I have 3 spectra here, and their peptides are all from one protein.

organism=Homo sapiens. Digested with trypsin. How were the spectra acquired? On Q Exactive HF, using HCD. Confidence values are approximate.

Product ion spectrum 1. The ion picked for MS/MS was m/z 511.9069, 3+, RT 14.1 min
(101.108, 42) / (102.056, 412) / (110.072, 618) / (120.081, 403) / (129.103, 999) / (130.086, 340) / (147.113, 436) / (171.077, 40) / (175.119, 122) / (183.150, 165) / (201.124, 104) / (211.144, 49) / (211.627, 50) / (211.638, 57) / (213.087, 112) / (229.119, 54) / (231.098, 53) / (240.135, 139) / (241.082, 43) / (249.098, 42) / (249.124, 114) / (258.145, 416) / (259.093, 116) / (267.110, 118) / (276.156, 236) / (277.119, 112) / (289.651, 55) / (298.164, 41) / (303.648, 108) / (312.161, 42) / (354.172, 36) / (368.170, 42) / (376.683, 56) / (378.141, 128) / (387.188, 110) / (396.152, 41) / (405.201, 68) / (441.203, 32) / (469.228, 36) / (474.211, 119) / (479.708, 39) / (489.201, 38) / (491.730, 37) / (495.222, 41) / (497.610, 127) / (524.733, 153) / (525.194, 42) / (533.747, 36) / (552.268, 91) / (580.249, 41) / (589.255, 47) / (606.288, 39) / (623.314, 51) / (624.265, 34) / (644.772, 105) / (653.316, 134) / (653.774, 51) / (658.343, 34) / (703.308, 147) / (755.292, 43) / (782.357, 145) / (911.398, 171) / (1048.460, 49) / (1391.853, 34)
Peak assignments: 147.113 (y1 +K), 276.156 (y2 +E), 405.201 (y3 +E), 552.268 (y4 +F), 653.316 (y5 +T), 782.357 (y6 +E), 911.398 (y7 +E), 1048.460 (y8 +H), 524.733 (y8(2+)), 589.255 (y9(2+) +E), 653.774 (y10(2+) +E), 703.308 (y11(2+) +V), 623.314 (b5), 312.161 (b5(2+)), 376.683 (b6(2+) +E), 441.203 (b7(2+) +E), 491.730 (b8(2+) +T), 129.103 (y1-H2O), 130.086 (y1-NH3), 258.145 (y2-H2O), 387.188 (y3-H2O), 580.249 (y9-H2O(2+)), 644.772 (y10-H2O(2+)), 211.144 (b2-NH3), 469.228 (b4-NH3), 606.288 (b5-NH3), 303.648 (b5-NH3(2+)), 368.170 (b6-NH3(2+)), 101.108 (a1), 201.124 (internal-VE-CO), 213.087 (internal-ET-H2O), 229.119 (internal-VE), 231.098 (internal-ET), 241.082 (internal-EE-H2O), 249.098 (internal-EH-H2O), 249.124 (internal-TF), 259.093 (internal-EE), 267.110 (internal-EH), 277.119 (internal-FE), 378.141 (internal-EEH-H2O), 396.152 (internal-EEH), 495.222 (internal-VEEH), 525.194 (internal-EEHE), 102.056 (imm. E), 110.072 (imm. H), 120.081 (imm. F)
Interpretation: KVEEHEETFEEK
Posterior probability: 99%

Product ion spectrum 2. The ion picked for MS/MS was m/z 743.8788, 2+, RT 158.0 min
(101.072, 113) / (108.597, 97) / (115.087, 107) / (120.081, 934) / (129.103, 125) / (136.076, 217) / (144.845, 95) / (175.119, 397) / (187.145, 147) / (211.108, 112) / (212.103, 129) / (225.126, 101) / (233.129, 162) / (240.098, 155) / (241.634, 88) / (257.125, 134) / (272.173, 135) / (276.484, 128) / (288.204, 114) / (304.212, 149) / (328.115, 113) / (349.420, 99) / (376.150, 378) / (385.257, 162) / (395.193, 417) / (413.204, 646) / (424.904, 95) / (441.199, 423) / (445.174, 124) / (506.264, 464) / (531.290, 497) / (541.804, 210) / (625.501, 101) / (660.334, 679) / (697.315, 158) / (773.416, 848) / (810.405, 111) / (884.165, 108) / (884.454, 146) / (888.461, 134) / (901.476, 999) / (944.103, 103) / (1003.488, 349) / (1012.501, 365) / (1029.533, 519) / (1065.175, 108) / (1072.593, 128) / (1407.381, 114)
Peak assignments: 175.119 (y1 +R), 288.204 (y2 +L), 531.290 (y4 +NE), 660.334 (y5 +E), 773.416 (y6 +L), 901.476 (y7 +Q), 1029.533 (y8 +Q), 884.454 (y7-NH3), 1012.501 (y8-NH3), 506.264 (y8-H2O(2+)), 328.115 (b3-NH3), 441.199 (b4-NH3), 697.315 (b6-NH3), 810.405 (b7-NH3), 101.072 (a1), 257.125 (internal-QQ)
Interpretation: QDTIQQLENELR
Posterior probability: 99%

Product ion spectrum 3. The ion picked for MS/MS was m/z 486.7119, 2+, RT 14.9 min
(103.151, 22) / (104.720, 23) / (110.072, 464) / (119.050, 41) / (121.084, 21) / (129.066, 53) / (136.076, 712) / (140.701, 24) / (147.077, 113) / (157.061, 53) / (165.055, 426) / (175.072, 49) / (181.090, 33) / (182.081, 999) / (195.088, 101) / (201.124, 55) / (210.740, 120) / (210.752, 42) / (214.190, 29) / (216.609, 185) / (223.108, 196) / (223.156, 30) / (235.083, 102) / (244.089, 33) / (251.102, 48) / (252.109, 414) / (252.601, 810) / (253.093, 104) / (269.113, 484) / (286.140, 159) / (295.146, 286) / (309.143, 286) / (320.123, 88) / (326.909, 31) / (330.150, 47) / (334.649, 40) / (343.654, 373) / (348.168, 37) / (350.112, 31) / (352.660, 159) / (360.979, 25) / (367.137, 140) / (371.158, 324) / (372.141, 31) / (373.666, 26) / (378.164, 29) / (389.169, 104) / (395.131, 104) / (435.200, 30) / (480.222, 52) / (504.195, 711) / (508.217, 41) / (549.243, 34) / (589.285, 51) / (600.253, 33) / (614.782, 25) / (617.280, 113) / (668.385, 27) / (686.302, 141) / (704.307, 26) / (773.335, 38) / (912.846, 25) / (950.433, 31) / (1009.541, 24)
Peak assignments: 182.081 (y1 +Y), 269.113 (y2 +S), 252.109 (b2 +HN), 389.169 (b3 +H), 504.195 (b4 +D), 252.601 (b4(2+)), 617.280 (b5 +L), 309.143 (b5(2+)), 704.307 (b6 +S), 352.660 (b6(2+)), 251.102 (y2-H2O), 235.083 (b2-NH3), 371.158 (b3-H2O), 372.141 (b3-NH3), 244.089 (b4-NH3(2+)), 600.253 (b5-NH3), 686.302 (b6-H2O), 343.654 (b6-H2O(2+)), 773.335 (b7-H2O), 589.285 (a5), 147.077 (internal-SS-CO), 157.061 (internal-SS-H2O), 175.072 (internal-SS), 201.124 (internal-LS), 253.093 (internal-HD), 367.137 (internal-NHD), 480.222 (internal-NHDL), 110.072 (imm. H), 136.076 (imm. Y)
Interpretation: HNHDLSSY
Posterior probability: 99%

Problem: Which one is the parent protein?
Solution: Neurofilament medium polypeptide (NEFM, P07197).

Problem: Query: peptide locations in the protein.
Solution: HNHDLSSY (352-359), QDTIQQLENELR (360-371), KVEEHEETFEEK (882-893).

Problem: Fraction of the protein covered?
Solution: 32 out of 916 residues (3%).